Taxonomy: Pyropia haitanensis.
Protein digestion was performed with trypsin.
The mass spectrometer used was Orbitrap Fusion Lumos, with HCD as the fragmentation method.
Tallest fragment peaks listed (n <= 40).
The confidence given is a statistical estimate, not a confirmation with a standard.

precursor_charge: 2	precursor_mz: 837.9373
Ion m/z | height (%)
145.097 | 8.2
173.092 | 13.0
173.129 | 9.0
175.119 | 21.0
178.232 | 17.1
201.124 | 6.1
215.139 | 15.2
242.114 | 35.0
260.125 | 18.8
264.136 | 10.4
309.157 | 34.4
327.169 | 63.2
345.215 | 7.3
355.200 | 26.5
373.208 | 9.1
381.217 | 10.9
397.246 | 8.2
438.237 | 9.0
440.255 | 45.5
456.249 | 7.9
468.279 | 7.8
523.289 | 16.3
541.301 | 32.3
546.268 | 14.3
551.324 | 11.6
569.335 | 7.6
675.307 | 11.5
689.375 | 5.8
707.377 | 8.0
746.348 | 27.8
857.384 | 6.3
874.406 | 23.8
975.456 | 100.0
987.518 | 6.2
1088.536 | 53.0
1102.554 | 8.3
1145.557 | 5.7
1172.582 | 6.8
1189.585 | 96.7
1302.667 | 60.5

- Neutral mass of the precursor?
  Subtract 1.00728 from the m/z and multiply the result by 2: 1673.860 Da.

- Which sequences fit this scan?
    TASILTITQAEQQDR (0.99)

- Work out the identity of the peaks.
  m/z 175.119: y1
m/z 546.268: y4
m/z 675.307: y5
m/z 746.348: y6
m/z 874.406: y7
m/z 975.456: y8
m/z 1088.536: y9
m/z 1189.585: y10
m/z 1302.667: y11
m/z 173.092: b2
m/z 260.125: b3
m/z 373.208: b4
m/z 857.384: y7-NH3
m/z 242.114: b3-H2O
m/z 355.200: b4-H2O
m/z 468.279: b5-H2O
m/z 569.335: b6-H2O
m/z 145.097: a2
m/z 345.215: a4
m/z 173.129: internal-SI-CO
m/z 201.124: internal-SI
m/z 215.139: internal-LT